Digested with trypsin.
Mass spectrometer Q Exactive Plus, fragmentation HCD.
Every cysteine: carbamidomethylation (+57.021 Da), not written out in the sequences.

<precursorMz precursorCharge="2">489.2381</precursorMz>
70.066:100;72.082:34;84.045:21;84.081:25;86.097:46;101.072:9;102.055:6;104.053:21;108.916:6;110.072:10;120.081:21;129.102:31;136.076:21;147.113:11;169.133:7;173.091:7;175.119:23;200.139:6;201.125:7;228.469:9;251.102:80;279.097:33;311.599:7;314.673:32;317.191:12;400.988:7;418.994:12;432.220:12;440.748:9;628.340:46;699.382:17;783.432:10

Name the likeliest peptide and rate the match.
DYAPVDAAR [99%]

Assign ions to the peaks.
175.119: y1 +R; 317.191: y3 +AA; 432.220: y4 +D; 628.340: y6 +PV; 314.673: y6²⁺; 699.382: y7 +A; 279.097: b2 +DY; 251.102: a2; 70.066: P immonium; 72.082: V immonium; 136.076: Y immonium